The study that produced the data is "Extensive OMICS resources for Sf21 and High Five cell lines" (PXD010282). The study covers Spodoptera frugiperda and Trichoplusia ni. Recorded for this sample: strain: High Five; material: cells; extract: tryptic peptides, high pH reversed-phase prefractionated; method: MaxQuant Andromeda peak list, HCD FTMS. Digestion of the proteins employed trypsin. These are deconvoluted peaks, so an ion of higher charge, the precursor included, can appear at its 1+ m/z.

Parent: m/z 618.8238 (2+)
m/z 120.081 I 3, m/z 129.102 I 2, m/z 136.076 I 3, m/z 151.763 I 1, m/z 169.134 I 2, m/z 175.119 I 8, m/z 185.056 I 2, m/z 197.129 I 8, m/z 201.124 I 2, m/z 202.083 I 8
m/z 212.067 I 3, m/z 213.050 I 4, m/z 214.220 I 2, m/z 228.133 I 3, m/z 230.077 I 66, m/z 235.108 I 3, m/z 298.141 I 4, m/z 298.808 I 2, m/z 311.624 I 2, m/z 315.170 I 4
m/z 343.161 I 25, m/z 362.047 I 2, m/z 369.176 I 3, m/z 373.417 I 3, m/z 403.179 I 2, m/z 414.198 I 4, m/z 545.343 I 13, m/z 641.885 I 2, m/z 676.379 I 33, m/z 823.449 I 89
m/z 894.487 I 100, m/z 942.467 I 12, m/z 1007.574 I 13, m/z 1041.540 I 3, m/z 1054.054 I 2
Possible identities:
  DNIAFMGTLVR, probability 99%
Chemical formula: C54H89N15O16S; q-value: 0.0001; Precursor neutral mass: 1235.633 Da; Residues whose order the peaks leave open: D1-N2, G7-V10
Peaks accounted for: y8 = 894.487; y7 = 823.449; b2 = 230.077; y6 = 676.379; b3 = 343.161; y9 = 1007.574; y5 = 545.343; a2 = 202.083; y1 = 175.119; a3 = 315.170; b4 = 414.198; b2-NH3 = 213.050; b2-H2O = 212.067; imm. F = 120.081; int(NI) = 228.133